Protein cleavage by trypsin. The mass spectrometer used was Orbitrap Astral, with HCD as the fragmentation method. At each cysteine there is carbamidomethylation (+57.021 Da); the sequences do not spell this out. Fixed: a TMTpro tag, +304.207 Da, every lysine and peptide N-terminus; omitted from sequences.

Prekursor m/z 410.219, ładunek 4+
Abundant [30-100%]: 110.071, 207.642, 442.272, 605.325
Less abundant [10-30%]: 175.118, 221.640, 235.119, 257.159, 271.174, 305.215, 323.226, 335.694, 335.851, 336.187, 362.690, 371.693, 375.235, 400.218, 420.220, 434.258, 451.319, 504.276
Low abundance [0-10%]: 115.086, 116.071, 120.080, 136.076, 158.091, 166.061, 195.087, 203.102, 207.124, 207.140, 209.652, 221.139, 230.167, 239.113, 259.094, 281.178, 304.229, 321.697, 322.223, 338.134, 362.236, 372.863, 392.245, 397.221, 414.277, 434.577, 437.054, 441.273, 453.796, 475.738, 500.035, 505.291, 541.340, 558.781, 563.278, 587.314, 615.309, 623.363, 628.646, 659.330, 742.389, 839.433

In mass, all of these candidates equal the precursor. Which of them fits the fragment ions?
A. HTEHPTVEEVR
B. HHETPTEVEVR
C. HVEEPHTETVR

Best fit: C
Looking at matched b and y ions, we get 3 for A, 3 for B and 14 for C.

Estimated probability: 99%
Identified fragments: [(175.118, "y1"), (375.235, "y3"), (504.276, "y4"), (605.325, "y5"), (742.389, "y6"), (371.693, "y6++"), (839.433, "y7"), (420.220, "y7++"), (442.272, "b1"), (221.640, "b1++"), (541.340, "b2"), (271.174, "b2++"), (335.694, "b3++"), (400.218, "b4++"), (158.091, "y1-NH3"), (257.159, "y2-NH3"), (587.314, "y5-H2O"), (362.690, "y6-H2O++"), (475.738, "y8-H2O++"), (414.277, "a1"), (207.124, "internal PH-CO"), (235.119, "internal PH"), (239.113, "internal HT"), (110.071, "Imm-H"), (305.215, "whole tag")]